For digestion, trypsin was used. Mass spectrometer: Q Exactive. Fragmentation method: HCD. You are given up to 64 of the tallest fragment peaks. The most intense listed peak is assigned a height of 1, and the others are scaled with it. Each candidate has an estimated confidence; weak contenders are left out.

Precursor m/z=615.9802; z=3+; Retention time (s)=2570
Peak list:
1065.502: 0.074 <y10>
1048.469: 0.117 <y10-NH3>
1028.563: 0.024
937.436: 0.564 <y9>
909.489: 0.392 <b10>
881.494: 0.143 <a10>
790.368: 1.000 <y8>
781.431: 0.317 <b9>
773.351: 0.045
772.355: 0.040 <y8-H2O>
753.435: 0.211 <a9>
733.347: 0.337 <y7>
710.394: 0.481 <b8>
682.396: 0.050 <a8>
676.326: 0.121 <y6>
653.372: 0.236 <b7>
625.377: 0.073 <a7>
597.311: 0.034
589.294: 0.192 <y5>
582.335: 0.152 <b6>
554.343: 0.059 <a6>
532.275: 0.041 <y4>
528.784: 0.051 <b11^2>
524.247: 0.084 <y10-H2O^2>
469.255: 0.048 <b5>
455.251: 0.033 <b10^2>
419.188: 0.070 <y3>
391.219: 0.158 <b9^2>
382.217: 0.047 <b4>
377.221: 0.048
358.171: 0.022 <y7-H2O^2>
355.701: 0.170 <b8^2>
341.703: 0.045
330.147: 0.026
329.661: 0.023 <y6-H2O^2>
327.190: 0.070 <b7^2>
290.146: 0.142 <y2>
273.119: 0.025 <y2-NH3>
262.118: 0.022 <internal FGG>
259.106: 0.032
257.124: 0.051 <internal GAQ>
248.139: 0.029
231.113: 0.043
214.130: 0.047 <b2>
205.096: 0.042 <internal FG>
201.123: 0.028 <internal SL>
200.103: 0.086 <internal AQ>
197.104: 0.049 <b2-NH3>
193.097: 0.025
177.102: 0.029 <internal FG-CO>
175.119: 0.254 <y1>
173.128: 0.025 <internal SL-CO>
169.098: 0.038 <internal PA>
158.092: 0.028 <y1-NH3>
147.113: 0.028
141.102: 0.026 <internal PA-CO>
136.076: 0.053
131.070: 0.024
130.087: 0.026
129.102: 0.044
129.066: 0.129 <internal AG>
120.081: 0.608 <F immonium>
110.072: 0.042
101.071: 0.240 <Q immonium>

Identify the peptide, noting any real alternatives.
GRPASLAGAQFGGSGLEDR 0.99

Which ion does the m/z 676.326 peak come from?
The ion at m/z 676.326 is y6, corresponding to the last 6 residues (SGLEDR), charge 1+.

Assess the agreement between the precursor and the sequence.
Theory gives m/z 615.9783; the error is then +3.2 ppm.